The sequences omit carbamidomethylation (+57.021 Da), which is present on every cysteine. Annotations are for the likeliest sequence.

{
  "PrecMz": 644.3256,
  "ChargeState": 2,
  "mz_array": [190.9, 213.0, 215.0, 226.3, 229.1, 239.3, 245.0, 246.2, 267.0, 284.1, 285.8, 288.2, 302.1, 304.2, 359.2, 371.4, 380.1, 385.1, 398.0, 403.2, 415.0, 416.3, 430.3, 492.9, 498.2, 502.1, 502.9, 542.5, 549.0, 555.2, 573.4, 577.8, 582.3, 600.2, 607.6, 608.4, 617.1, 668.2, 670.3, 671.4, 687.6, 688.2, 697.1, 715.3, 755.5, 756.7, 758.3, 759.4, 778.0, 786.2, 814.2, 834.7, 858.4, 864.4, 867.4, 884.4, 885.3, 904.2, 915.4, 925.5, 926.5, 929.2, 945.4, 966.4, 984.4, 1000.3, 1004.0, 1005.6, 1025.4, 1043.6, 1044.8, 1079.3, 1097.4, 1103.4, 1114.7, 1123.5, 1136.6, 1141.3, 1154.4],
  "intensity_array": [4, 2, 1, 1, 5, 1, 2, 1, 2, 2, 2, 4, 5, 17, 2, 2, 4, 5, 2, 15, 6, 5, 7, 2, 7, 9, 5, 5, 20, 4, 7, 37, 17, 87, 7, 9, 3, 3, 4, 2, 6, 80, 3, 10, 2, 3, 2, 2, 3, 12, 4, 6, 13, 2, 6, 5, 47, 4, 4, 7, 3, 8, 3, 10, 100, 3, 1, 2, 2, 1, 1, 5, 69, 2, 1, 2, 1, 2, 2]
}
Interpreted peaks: y(2) at 190.9; y(3) at 304.2; y(4) at 403.2; y(5) at 502.1; y(6) at 573.4; y(7) at 688.2; y(9) at 858.4; y(10) at 929.2; y(11) at 1000.3; b(4) at 359.2; b(5) at 430.3; b(7) at 600.2; b(8) at 715.3; b(9) at 786.2; b(10) at 885.3; b(11) at 984.4; b(12) at 1097.4; b(13) at 1154.4; y(4)-H2O at 385.1; y(6)-H2O at 555.2; y(7)-H2O at 670.3; b(7)-H2O at 582.3; b(8)-H2O at 697.1; b(10)-H2O at 867.4; b(11)-H2O at 966.4; b(12)-H2O at 1079.3; a(9) at 758.3; y(7)-H2O iso1 at 671.4
Peptide: TADAAGLDAVVLGD
Confidence: firm
Elemental formula: C54H90N14O22
Share of listed intensity explained: 72%
Backbone bonds with an ion: 10 of 13
Cleavage: one end was not made by the enzyme

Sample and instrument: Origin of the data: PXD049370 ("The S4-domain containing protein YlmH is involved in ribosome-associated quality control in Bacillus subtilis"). The sample under study is from Bacillus subtilis subsp. subtilis str. 168. The sample: strain: 168; material: cells; medium: LB; extract: anti-FLAG affinity pull-down, in-gel tryptic digest. Digestion was done with trypsin. Recorded on Q Exactive Plus. Fragments were measured at unit resolution, so match them within 0.5 m/z.